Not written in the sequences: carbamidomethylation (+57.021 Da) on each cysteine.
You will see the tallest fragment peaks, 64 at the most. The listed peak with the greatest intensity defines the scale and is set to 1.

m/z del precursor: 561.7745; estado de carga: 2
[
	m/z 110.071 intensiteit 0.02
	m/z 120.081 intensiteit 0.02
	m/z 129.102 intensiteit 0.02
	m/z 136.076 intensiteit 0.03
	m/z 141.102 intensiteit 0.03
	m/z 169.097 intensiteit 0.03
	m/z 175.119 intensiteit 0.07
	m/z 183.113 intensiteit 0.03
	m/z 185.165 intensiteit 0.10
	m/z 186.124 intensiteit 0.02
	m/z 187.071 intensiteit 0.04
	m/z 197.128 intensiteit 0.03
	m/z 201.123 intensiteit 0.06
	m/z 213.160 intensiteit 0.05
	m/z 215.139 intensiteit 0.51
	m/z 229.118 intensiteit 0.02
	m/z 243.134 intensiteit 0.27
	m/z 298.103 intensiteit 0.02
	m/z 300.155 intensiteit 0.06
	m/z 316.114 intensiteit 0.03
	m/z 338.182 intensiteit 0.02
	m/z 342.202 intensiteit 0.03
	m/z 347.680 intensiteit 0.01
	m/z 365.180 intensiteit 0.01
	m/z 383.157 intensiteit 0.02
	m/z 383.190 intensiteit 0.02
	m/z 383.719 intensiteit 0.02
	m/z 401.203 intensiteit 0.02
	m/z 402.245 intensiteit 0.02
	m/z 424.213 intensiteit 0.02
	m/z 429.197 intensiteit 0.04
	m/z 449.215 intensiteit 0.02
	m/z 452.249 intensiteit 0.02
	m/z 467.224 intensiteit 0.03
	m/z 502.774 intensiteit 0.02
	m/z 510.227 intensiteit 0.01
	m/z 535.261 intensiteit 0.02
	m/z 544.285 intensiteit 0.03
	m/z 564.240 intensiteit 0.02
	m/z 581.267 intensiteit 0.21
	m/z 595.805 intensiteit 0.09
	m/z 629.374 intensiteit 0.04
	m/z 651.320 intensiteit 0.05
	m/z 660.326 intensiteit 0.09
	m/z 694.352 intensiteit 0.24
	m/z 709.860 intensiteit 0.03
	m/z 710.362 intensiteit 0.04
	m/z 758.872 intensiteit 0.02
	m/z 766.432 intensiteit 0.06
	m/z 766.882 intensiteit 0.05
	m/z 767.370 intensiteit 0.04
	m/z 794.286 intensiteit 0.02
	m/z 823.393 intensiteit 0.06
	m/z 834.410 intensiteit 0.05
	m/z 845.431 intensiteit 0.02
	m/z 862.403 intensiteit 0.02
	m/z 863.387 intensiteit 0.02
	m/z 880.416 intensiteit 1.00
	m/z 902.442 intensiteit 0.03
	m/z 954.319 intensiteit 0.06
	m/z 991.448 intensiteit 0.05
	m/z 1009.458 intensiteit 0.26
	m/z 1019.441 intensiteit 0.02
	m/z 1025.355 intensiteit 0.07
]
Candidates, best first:
1) LEGEINT[Formyl]YR (prob. 0.90)
Mass error: -0.8 ppm
Bonds covered: 8 of 8
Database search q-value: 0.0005
Protein match: Keratin, type I cuticular Ha2 (KRT32, Q14532)
Location: 389-397
Protein's organism: Homo sapiens
Observed mass: 1121.534 Da
Assignments: 880.416 (y7); 215.139 (a2); 243.134 (b2); 1009.458 (y8); 694.352 (y5); 581.267 (y4); 175.119 (y1); 300.155 (b3); 823.393 (y6); 991.448 (y8-H2O); 187.071 (int. EG); 429.197 (b4); 467.224 (y3); 316.114 (int. EGE); 136.076 (imm(Y)); 338.182 (y2); 401.203 (a4); 298.103 (int. EGE-H2O); 564.240 (y4-NH3); 862.403 (y7-H2O); 863.387 (y7-NH3); 449.215 (y3-H2O); 347.680 (y5²⁺)

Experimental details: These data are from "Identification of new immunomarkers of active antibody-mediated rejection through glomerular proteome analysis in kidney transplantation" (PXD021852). Taxonomy: Homo sapiens. The sample: material: laser-microdissected glomeruli from FFPE kidney allograft biopsy. Digestion of the proteins employed trypsin. Recorded on Orbitrap Fusion Lumos.